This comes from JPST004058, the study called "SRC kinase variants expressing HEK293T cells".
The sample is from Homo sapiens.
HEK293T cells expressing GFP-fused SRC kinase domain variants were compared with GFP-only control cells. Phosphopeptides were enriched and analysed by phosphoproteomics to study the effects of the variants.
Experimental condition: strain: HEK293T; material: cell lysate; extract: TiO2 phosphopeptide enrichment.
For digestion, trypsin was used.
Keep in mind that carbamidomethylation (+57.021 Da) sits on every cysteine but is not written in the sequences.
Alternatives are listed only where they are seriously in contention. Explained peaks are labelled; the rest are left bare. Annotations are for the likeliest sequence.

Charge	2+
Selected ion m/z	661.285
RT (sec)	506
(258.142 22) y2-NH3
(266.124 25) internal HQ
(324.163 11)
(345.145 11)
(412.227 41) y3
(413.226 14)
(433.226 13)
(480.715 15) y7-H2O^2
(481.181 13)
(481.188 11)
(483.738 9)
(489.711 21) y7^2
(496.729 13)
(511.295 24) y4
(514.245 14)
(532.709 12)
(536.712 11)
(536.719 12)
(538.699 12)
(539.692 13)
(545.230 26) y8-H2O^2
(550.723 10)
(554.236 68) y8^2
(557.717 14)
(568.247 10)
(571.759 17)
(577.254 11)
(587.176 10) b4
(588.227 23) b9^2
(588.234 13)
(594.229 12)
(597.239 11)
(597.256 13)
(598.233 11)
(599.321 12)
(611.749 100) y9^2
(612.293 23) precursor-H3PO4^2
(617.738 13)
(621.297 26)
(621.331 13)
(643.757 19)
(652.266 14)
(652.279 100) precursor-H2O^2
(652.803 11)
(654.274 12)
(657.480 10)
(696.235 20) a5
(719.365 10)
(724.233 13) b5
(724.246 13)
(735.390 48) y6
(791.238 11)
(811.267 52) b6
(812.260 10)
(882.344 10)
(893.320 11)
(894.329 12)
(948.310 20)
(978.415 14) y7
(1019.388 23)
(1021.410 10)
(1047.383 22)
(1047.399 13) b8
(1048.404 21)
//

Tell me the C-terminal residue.
Lysine, symbol K.

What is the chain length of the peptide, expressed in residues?
Number of residues: 10.

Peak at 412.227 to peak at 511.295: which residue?
The spacing comes out at 99.068. That corresponds to valine (V), residue mass 99.068.

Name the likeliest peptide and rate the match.
VDEY(ph)HSVHQK
Certainty: very high

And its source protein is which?
BBSome complex member BBS2 (BBS2, Q9BXC9), residues 600 to 609.

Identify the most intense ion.
That's y9^2 at m/z 611.749, in other words the last 9 residues (DEYHSVHQK), charge 2+.

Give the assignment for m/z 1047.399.
For m/z 1047.399, the assignment is b8: the first 8 residues (VDEYHSVH), charge 1+.

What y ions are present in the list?
y3, y4, y6, y7, y8 and y9.